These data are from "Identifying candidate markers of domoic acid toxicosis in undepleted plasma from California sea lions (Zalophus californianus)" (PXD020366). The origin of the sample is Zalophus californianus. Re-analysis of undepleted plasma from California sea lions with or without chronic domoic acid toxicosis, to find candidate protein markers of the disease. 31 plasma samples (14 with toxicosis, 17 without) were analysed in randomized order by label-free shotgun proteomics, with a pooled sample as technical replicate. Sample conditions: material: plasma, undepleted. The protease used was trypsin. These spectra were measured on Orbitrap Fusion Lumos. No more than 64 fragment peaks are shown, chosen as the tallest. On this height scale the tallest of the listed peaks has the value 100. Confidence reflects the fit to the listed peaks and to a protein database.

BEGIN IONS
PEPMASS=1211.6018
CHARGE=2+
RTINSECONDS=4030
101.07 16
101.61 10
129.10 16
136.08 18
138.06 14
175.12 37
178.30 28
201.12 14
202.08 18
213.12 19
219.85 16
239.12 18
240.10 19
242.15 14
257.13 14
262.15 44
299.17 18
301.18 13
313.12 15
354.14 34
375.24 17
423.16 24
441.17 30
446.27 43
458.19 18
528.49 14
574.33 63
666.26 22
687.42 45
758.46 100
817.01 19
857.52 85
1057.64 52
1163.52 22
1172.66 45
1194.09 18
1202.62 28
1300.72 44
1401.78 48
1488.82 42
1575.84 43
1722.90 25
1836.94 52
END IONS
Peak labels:
ion	m/z
y1	175.12
y2	262.15
y3	375.24
y4	446.27
y5	574.33
y6	687.42
y7	758.46
y8	857.52
y10	1057.64
y11	1172.66
y12	1300.72
y13	1401.78
y14	1488.82
y15	1575.84
y16	1722.90
y18	1836.94
b2	257.13
b4	458.19
b2-H2O	239.12
b2-NH3	240.10
b3-NH3	354.14
b4-NH3	441.17
a1	101.07
precursor-H2O^2	1202.62
int TV	201.12
int NS	202.08
int LQ	242.15
Top candidate: QQNSQGGFSSTQDTVVALQALSR, 99%
Calculated mass: 2421.1884 Da
Error: +0.3 ppm
Intensity explained: 78%
Backbone bonds with an ion: 18 of 22
Observed mass: 2421.189 Da
Order not shown by the fragments: N3-S4, T14-V15